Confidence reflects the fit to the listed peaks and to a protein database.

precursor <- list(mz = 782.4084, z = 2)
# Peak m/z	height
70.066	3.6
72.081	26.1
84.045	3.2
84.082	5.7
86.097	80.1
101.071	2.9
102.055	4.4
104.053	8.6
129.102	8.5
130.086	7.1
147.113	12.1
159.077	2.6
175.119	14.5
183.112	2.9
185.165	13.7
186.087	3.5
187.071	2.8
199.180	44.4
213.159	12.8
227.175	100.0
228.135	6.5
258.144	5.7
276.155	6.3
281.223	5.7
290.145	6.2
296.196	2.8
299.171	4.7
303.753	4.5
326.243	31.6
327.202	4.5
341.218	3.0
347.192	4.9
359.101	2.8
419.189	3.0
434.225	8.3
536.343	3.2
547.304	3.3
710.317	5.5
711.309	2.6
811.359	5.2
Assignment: LLVLNAETGAYEDR (0.99)
Mods: none
Elemental formula: C68H110N18O24
Theoretical neutral mass: 1562.7940 Da
Precursor error: +5.2 ppm
Explained intensity: 78%
Bond coverage: 7 of 13
Protein match: S-adenosylmethionine:tRNA ribosyltransferase-isomerase (queA, A0A3F3HDJ6)
Residues: 34-47
Measured neutral mass: 1562.802 Da
Residues the ladder does not order: L4-E7, G9-Y11
Assignments:
* 72.081 = V immonium
* 84.045 = E-18 immonium
* 86.097 = L/I immonium
* 102.055 = E immonium
* 159.077 = int. TG
* 175.119 = y1
* 185.165 = int. LV-28
* 186.087 = int. NA
* 199.180 = a2
* 213.159 = int. LV
* 227.175 = b2
* 228.135 = int. LN
* 290.145 = y2
* 299.171 = int. LNA
* 326.243 = b3
* 327.202 = int. VLN
* 419.189 = y3
* 536.343 = b5-17
* 710.317 = y6
* 811.359 = y7

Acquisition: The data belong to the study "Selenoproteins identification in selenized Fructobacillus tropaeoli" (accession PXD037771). The material is from Fructobacillus tropaeoli. The study examines how the lactic acid bacterium Fructobacillus tropaeoli CRL 2034 makes selenoproteins. Cells were grown with 0 or 5 ppm selenium, and their cell-free extracts were separated by size-exclusion chromatography with selenium detection by ICP-MS. The main selenium peak was then digested and analysed by shotgun proteomics. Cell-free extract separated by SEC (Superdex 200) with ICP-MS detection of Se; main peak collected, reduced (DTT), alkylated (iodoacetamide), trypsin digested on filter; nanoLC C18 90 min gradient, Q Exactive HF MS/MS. Recorded for this sample: strain: CRL 2034; material: cell-free extract; medium: MRSf; time: 24 h growth; extract: size-exclusion chromatography selenium peak fraction, trypsin digest. The digestion used trypsin. The mass spectrometer used was Q Exactive HF, with HCD as the fragmentation method.